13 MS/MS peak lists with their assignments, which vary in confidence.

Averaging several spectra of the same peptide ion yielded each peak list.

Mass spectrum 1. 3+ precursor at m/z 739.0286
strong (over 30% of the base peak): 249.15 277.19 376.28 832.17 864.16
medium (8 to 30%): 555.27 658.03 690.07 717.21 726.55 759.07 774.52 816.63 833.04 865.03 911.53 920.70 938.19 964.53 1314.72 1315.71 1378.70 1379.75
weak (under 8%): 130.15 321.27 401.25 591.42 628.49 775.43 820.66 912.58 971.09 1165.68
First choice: LYVLPNHPNQQHM[+15.9949]EPPER (confidence 90%)
Order not shown by the fragments: L1-Y2, P5-H7, P8-Q11, M13-P15, P16-R18
What each peak is:
401.25 y3
774.52 y6
911.53 y7
1378.70 y11
690.07 y11^2+
864.16 y14^2+
920.70 y15^2+
277.19 b2
376.28 b3
249.15 a2
775.43 y6 isotope
1379.75 y11 isotope

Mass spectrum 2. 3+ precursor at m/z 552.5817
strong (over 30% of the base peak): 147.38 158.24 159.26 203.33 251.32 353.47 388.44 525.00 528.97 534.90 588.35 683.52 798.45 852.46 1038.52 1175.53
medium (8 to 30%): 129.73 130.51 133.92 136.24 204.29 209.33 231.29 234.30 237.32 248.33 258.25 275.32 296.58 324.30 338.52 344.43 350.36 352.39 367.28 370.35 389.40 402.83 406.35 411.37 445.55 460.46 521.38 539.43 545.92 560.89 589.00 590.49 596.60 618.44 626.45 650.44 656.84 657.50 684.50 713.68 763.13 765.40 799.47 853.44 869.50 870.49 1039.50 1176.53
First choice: MVLHHWSDEDC[+57.0215]VK (confidence 99%)
Order not shown by the fragments: C11-V12
What each peak is:
147.38 y1
406.35 y3
521.38 y4
650.44 y5
765.40 y6
852.46 y7
1038.52 y8
1175.53 y9
588.35 y9^2+
656.84 y10^2+
713.68 y11^2+
763.13 y12^2+
231.29 b2
344.43 b3
618.44 b5
402.83 b6^2+
203.33 a2
853.44 y7 isotope
1039.50 y8 isotope
1176.53 y9 isotope

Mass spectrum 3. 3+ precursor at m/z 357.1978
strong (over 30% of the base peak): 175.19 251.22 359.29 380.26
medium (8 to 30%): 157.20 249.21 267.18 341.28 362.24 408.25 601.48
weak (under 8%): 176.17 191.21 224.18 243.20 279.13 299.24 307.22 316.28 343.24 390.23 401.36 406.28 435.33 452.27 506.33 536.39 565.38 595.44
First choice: LHELAFPSR (confidence 95%)
Order not shown by the fragments: L1-H2, L4-A5, P7-S8
What each peak is:
175.19 y1
359.29 y3
506.33 y4
251.22 b2
380.26 b3
157.20 y1-18
341.28 y3-18
401.36 y7-18^2+
362.24 b3-18

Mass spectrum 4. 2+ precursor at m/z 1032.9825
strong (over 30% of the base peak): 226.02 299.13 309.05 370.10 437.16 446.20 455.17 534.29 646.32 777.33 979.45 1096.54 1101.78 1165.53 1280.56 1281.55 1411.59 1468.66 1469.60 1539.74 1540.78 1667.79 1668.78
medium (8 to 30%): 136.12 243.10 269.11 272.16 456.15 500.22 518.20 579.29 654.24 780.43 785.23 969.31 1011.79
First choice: PASAAGAAGMDSVTTMEAIGEK (confidence 99%)
Order not shown by the fragments: P1-A5, S12-V13, E17-A18, I19-K22
What each peak is:
446.20 y4
646.32 y6
777.33 y7
979.45 y9
1165.53 y11
1280.56 y12
1411.59 y13
1468.66 y14
1539.74 y15
1667.79 y17
455.17 b6
654.24 b9
785.23 b10
500.22 y5-17
309.05 b4-18
437.16 b6-18
579.29 b8-18
969.31 b12-18
299.13 a4
456.15 b6 isotope
1281.55 y12 isotope
1469.60 y14 isotope
1540.78 y15 isotope
1668.78 y17 isotope

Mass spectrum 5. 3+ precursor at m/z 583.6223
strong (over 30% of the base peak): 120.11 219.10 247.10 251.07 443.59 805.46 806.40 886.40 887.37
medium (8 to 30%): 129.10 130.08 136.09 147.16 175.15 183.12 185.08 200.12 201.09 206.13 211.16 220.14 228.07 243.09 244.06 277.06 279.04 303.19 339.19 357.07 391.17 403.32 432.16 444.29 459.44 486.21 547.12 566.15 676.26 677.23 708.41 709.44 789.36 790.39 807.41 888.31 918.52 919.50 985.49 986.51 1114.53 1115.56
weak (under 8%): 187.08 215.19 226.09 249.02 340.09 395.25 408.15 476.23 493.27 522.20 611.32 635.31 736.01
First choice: MFENIEVPLEDEKR (confidence 99%)
Order not shown by the fragments: M1-F2
What each peak is:
175.15 y1
303.19 y2
432.16 y3
547.12 y4
676.26 y5
789.36 y6
395.25 y6^2+
886.40 y7
443.59 y7^2+
985.49 y8
493.27 y8^2+
1114.53 y9
736.01 y12^2+
279.04 b2
408.15 b3
522.20 b4
635.31 b5
251.07 a2
120.11 imm F
677.23 y5 isotope
790.39 y6 isotope
887.37 y7 isotope
986.51 y8 isotope
1115.56 y9 isotope

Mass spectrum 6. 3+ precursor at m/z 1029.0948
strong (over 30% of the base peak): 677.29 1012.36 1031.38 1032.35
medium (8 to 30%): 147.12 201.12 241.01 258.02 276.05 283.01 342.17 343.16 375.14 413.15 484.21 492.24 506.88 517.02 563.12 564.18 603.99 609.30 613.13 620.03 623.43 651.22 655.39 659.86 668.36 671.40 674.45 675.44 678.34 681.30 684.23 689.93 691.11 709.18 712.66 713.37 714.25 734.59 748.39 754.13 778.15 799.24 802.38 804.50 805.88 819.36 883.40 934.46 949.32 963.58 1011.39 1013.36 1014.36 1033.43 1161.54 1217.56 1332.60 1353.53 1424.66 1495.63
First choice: M[+15.9949]QVIEHEEPEDAAEEN[+0.9840]GEPDQQASEEK (confidence 99%)
Order not shown by the fragments: M1-V3, I4-E7, P9-D11, E14-N16, S24-E26
What each peak is:
147.12 y1
492.24 y4
563.12 y5
819.36 y7
934.46 y8
1031.38 y9
1217.56 y11
609.30 y11^2+
375.14 b3
883.40 b7
1012.36 b8
506.88 b8^2+
1353.53 b11
677.29 b11^2+
1424.66 b12
712.66 b12^2+
1495.63 b13
748.39 b13^2+
963.58 b17^2+
258.02 b2-18 or y2-18
276.05 y2 or b2
564.18 y5 isotope
1032.35 y9 isotope

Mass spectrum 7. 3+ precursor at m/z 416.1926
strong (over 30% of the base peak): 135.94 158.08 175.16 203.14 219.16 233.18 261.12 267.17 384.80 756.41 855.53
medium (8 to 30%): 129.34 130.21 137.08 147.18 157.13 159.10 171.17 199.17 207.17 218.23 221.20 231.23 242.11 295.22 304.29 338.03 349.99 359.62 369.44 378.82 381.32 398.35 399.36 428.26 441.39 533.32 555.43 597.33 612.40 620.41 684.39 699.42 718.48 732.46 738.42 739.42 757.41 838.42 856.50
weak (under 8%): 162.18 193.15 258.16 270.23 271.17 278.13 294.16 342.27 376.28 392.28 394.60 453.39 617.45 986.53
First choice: PYMVGSGNHER (confidence 99%)
Order not shown by the fragments: P1-Y2
What each peak is:
175.16 y1
304.29 y2
441.39 y3
221.20 y3^2+
555.43 y4
278.13 y4^2+
612.40 y5
699.42 y6
756.41 y7
378.82 y7^2+
855.53 y8
428.26 y8^2+
986.53 y9
261.12 b2
392.28 b3
738.42 y7-18
739.42 y7-17
617.45 b6-18
233.18 a2
757.41 y7 isotope
856.50 y8 isotope

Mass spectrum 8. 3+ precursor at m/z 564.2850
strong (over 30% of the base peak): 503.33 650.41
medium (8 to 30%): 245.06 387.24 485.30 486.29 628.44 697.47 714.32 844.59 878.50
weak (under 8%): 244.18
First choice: QQC[+57.0215]SPLVMPFLQSR (confidence 90%)
Protein: 50 kDa gamma-zein (GRMZM2G138689, C0P381); Order not shown by the fragments: Q1-L6, M8-P9, L11-R14
What each peak is:
503.33 y4
650.41 y5
878.50 y7
714.32 b6
244.18 y2-18
245.06 y2-17
485.30 y4-18
697.47 b6-17
486.29 b4-18 or y4-17

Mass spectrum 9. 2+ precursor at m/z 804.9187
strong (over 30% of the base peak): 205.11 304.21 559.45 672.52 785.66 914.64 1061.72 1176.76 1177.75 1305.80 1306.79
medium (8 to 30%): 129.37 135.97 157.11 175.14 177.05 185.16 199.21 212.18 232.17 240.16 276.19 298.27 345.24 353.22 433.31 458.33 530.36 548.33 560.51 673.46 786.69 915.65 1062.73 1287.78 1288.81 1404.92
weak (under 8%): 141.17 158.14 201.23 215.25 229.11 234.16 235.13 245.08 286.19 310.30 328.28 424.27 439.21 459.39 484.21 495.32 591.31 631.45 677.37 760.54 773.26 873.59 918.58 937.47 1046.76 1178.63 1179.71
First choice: M[+15.9949]GVEDFELLTIIGR (confidence 99%)
Order not shown by the fragments: M1-G2
What each peak is:
175.14 y1
232.17 y2
345.24 y3
458.33 y4
559.45 y5
672.52 y6
785.66 y7
914.64 y8
1061.72 y9
1176.76 y10
1305.80 y11
1404.92 y12
205.11 b2
304.21 b3
433.31 b4
548.33 b5
937.47 b8
157.11 y1-18
215.25 y2-17
328.28 y3-17
1287.78 y11-18
286.19 b3-18
530.36 b5-18
677.37 b6-18
177.05 a2
276.19 a3
459.39 y4 isotope
560.51 y5 isotope
673.46 y6 isotope
786.69 y7 isotope
915.65 y8 isotope
1062.73 y9 isotope
1177.75 y10 isotope
1288.81 y11-18 isotope
1306.79 y11 isotope

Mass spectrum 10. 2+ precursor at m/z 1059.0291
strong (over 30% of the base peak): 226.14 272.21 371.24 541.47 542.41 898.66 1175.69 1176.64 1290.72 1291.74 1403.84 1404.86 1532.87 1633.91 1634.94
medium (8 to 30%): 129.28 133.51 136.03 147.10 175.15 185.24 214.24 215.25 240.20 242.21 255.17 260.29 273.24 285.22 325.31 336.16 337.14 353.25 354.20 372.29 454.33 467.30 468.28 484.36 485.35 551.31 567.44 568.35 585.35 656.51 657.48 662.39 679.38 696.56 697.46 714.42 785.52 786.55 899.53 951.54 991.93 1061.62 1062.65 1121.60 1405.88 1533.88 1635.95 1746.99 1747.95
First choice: NQQLTELDNYLEDGLVPR (confidence 99%)
Order not shown by the fragments: N1-Q3, G14-V16
What each peak is:
175.15 y1
272.21 y2
541.47 y5
656.51 y6
785.52 y7
898.66 y8
1061.62 y9
1175.69 y10
1290.72 y11
1403.84 y12
1532.87 y13
1633.91 y14
1746.99 y15
585.35 b5
714.42 b6
255.17 y2-17
226.14 b2-17
353.25 b3-18
354.20 b3-17
467.30 b4-17
567.44 b5-18
696.56 b6-18
215.25 a2
371.24 b3 or y3
484.36 b4 or y4
136.03 imm Y
542.41 y5 isotope
657.48 y6 isotope
786.55 y7 isotope
899.53 y8 isotope
1062.65 y9 isotope
1176.64 y10 isotope
1291.74 y11 isotope
1404.86 y12 isotope
1533.88 y13 isotope
1634.94 y14 isotope
1747.95 y15 isotope

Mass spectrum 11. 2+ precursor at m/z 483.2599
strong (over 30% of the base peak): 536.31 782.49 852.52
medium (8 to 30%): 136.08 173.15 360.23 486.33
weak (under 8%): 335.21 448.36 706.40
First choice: LAVFDAAMK (confidence 60%) / something unlisted (confidence 40%)
What each peak is:
852.52 y8

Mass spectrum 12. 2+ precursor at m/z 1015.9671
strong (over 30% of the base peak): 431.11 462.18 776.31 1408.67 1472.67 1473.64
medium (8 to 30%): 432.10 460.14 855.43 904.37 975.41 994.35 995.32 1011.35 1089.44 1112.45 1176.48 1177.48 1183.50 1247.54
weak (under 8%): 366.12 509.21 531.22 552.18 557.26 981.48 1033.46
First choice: MEVAQPQASNAQGGAEPAM[+15.9949]K (confidence 90%)
Order not shown by the fragments: M1-A4, P6-Q7, G13-E16, P17-K20
What each peak is:
462.18 y4
776.31 y8
904.37 y9
975.41 y10
1089.44 y11
1176.48 y12
1247.54 y13
1472.67 y15
431.11 b4
855.43 b8
531.22 a5
432.10 b4 isotope
1177.48 y12 isotope
1473.64 y15 isotope

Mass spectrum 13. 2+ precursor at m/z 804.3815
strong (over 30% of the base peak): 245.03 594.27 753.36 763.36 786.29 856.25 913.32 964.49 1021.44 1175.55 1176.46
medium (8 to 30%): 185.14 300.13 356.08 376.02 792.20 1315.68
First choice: M[+15.9949]PMGPGGPDGPPSPAVK (confidence 80%) / MPM[+15.9949]GPGGPDGPPSPAVK (confidence 10%)
These differ only in where the modification sits.
What each peak is (first sequence):
964.49 y10
1021.44 y11
1175.55 y13
245.03 b2
376.02 b3
856.25 b9
913.32 b10
300.13 y3-17
1176.46 y13 isotope

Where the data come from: The material is from Zea mays. Peptides were fragmented with HCD. The fragment scans are low resolution (about ±0.5 m/z).